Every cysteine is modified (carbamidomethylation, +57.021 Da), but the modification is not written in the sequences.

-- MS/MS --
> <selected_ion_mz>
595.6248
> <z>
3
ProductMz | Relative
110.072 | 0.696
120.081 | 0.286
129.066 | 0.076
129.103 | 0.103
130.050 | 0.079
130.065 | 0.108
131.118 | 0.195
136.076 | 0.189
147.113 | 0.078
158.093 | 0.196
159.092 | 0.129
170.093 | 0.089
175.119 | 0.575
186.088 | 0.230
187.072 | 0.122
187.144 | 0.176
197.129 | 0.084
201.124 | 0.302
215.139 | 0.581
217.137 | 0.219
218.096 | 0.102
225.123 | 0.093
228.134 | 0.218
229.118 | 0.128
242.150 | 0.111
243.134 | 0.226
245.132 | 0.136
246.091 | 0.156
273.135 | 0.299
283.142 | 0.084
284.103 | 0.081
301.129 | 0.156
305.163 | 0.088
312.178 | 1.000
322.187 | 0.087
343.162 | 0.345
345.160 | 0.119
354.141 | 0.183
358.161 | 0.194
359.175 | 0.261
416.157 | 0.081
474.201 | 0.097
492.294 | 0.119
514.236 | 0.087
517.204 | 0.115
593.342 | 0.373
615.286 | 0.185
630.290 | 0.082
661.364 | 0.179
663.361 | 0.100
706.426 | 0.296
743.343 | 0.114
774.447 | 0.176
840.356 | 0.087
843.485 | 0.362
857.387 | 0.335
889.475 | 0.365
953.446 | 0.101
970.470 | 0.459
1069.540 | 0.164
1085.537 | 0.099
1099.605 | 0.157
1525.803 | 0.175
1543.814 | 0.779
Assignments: 175.119 is y1, 312.178 is y2, 514.236 is y4, 615.286 is y5, 743.343 is y6, 857.387 is y7, 970.470 is y8, 1069.540 is y9, 243.134 is b2, 358.161 is b3, 158.093 is y1-NH3, 840.356 is y7-NH3, 953.446 is y8-NH3, 225.123 is b2-H2O, 215.139 is a2, 343.162 is int(DLN), 345.160 is int(NMV), 359.175 is int(LNM), 474.201 is int(DLNM), 110.072 is immonium H
Call: LEDLNMVLNQTSDHR (very high)
Chemical formula: C73H121N23O27S; Calculated mass: 1783.8523 Da; Error: +0.2 ppm; Bond coverage: 10 of 14; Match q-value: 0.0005; Neutral mass: 1783.853 Da

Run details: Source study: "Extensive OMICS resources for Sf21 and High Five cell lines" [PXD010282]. Organisms in this study: Spodoptera frugiperda and Trichoplusia ni. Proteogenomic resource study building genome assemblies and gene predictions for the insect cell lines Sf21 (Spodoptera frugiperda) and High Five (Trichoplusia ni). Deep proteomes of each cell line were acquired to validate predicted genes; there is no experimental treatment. Sample details: strain: Sf21; material: cells; extract: tryptic peptides, high pH reversed-phase prefractionated; method: MaxQuant Andromeda peak list, HCD FTMS. Proteins were subjected to digestion with trypsin. The peak lists were processed by MaxQuant, which moves fragments of known charge to their 1+ m/z.